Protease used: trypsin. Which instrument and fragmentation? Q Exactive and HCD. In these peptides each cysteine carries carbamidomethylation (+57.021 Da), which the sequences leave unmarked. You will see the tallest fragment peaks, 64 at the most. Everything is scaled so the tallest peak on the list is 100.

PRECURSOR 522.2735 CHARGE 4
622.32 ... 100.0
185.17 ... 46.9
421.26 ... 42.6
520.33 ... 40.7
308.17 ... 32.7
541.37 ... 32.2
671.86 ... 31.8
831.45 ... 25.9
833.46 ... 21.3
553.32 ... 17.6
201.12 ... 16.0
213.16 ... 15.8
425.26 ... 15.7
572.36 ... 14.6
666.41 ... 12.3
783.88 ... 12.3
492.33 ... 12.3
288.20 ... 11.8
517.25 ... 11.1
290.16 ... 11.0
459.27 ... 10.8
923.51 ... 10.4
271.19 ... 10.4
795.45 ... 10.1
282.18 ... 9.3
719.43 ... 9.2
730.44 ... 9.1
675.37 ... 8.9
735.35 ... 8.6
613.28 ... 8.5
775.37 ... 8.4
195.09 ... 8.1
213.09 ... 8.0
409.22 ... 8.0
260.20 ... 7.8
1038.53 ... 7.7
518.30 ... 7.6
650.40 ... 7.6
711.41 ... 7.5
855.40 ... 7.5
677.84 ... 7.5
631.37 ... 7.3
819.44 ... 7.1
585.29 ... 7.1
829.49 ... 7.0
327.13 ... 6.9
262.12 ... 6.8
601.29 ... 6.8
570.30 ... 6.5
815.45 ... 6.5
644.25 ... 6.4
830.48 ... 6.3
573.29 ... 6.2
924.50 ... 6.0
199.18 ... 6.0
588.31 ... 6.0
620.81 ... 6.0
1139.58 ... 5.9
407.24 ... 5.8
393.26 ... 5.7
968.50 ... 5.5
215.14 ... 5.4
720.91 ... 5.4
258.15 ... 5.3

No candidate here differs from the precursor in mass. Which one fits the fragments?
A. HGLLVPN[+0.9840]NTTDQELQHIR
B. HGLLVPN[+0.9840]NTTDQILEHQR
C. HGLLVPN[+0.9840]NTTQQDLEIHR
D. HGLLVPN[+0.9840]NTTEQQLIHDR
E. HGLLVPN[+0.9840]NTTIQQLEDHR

Answer: A
The b and y ion matches total 17 for A, 13 for B, 12 for C, 11 for D and 11 for E.

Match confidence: high
Competing matches: HGLLVPNN[+0.9840]TTDQELQHIR (very low)
Explained peaks for the leading candidate:
  195.09 b2
  288.20 y2
  290.16 b3-H2O
  308.17 b3
  327.13 int PN[+0.9840]N
  393.26 a4
  421.26 b4
  425.26 y3
  492.33 a5
  520.33 b5
  553.32 y4
  570.30 y9(2+)
  573.29 b11-H2O(2+)
  620.81 y10(2+)
  644.25 int PN[+0.9840]NTTD
  666.41 y5
  677.84 y11(2+)
  735.35 y12(2+)
  775.37 y13-NH3(2+)
  783.88 y13(2+)
  795.45 y6
  923.51 y7
  1038.53 y8
  1139.58 y9